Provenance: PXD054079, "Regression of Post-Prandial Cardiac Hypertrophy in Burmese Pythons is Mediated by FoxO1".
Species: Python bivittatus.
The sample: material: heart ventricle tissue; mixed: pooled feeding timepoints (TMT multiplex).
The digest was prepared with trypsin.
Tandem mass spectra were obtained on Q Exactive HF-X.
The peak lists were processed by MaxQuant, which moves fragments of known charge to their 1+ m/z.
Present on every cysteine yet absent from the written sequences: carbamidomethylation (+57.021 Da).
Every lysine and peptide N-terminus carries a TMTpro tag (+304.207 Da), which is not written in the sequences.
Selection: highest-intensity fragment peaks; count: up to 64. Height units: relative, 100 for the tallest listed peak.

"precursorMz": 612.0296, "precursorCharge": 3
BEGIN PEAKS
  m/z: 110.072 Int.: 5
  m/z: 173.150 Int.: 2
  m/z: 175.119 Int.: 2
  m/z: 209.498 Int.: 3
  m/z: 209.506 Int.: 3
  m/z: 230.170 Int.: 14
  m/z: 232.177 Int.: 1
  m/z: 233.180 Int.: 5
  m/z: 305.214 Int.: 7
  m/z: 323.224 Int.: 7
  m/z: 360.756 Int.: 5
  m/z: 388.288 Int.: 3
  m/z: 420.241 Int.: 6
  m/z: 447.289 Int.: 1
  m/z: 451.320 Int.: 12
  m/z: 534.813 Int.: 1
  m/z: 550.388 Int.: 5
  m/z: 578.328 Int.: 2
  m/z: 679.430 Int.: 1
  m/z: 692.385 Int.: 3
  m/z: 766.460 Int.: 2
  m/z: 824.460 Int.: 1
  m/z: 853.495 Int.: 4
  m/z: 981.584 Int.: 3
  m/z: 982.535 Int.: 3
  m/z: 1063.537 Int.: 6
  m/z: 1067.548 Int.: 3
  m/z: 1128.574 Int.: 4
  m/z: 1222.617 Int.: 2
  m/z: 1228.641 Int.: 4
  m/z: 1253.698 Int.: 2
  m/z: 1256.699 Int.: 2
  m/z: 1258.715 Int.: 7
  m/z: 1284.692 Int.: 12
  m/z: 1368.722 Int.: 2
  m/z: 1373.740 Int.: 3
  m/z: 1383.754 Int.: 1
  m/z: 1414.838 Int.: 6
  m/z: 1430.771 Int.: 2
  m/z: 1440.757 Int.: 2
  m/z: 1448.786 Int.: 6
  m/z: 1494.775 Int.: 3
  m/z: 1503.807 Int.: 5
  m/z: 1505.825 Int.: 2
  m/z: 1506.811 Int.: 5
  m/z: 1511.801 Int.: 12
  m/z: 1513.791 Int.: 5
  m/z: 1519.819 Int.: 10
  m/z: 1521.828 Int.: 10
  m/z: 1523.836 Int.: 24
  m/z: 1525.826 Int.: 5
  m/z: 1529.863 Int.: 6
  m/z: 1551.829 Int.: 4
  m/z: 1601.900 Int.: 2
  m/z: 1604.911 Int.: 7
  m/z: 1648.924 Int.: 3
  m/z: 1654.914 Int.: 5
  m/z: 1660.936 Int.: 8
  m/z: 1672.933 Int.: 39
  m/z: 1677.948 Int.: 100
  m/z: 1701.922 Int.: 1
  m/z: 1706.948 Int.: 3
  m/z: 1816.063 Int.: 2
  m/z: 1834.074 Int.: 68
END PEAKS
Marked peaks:
ion	m/z
cleaved tag	305.214
b1	420.241
y1	451.320
b4(2+)	534.813
y2	550.388
b5(2+)	578.328
y3	679.430
b7(2+)	692.385
y4	766.460
y5	853.495
b3	981.584
y6	982.535
a6	1256.699
b6	1284.692
b7	1383.754
y7	1414.838
parent	1834.074
Best match: DKESSEVK
Assignment confidence: fairly high
PTMs: only the fixed ones | Formula: C61[13C]21H139N13[15N]6O26 | Monoisotopic mass: 1833.0665 Da | Intensity explained: 28% | Cleavages seen: 7 of 7 | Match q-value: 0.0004 | Protein match: Xin actin-binding repeat-containing protein 2 (XIRP2, A0A9F2R0K0) | Protein positions: 2477-2484 | Stretches of unproven order: none